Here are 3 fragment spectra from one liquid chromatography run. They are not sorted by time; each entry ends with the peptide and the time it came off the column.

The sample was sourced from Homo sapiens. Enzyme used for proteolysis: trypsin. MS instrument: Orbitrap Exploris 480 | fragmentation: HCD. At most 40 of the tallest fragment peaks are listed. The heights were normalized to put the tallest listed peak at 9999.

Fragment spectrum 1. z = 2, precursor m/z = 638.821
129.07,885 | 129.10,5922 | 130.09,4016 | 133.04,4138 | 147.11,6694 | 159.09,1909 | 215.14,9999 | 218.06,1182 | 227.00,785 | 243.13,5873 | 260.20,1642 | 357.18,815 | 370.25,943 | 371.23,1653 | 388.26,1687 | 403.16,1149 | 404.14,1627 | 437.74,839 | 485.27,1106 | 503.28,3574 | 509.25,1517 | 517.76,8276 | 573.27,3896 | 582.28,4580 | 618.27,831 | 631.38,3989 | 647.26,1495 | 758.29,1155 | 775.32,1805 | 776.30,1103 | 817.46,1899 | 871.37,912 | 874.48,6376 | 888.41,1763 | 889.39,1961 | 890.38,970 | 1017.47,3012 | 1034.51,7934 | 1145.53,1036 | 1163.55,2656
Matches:
1. IEC(+57.02)GWKDQLK	0.99
Annotated peaks:
129.10	y1-H2O
130.09	y1-NH3
133.04	imm(C(cam))
147.11	y1
159.09	imm(W)
215.14	a2
218.06	int. C(+57.02)G
243.13	b2
260.20	y2
357.18	int. DQL
370.25	y3-H2O
371.23	y3-NH3
388.26	y3
403.16	b3
404.14	int. C(+57.02)GW
437.74	y7++
485.27	y4-H2O
503.28	y4
509.25	y8-NH3++
517.76	y8++
573.27	y9-H2O++
582.28	y9++
631.38	y5
817.46	y6
871.37	b7-H2O
874.48	y7
889.39	b7
1034.51	y8
1145.53	y9-H2O
1163.55	y9
tR = 29.8 min

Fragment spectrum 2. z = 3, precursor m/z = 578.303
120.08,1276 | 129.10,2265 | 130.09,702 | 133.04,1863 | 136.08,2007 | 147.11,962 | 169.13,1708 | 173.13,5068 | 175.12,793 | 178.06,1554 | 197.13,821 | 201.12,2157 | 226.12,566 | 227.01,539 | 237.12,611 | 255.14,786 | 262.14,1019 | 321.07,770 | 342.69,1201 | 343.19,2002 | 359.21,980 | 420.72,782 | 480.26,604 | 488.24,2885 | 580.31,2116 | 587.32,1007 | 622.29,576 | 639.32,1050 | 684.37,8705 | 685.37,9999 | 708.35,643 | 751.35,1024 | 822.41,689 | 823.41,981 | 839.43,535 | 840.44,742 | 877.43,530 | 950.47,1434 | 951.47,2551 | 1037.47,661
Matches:
1. SIAAHLDNQVPVESPR	0.99
Annotated peaks:
169.13	int. VP-CO
173.13	a2
175.12	y1
197.13	int. VP
201.12	b2
255.14	y2-NH3
342.69	y6++
359.21	y3
480.26	b5
488.24	y4
587.32	y5
684.37	y6
708.35	b7
822.41	b8
950.47	b9
tR = 28.5 min

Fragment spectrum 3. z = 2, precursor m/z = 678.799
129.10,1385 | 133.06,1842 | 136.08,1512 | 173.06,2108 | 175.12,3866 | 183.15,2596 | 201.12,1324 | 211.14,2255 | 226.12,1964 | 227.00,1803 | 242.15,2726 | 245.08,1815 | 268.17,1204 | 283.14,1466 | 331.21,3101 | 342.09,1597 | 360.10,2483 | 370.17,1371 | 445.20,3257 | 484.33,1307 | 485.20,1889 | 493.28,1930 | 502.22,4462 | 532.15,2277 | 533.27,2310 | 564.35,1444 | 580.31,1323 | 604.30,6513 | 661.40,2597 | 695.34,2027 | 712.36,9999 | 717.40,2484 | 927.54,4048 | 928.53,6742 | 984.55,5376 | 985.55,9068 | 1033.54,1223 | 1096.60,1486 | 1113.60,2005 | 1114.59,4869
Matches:
1. GDEDDIPLGPQSN	0.99
Annotated peaks:
133.06	y1
173.06	b2
268.17	int. PLG
283.14	int. GPQ
342.09	int. DED-H2O
360.10	int. DED
370.17	int. GPQS
445.20	y4
485.20	y5-NH3
493.28	int. PLGPQ
502.22	y5
532.15	b5
580.31	int. PLGPQS
695.34	y7-NH3
712.36	y7
tR = 42.5 min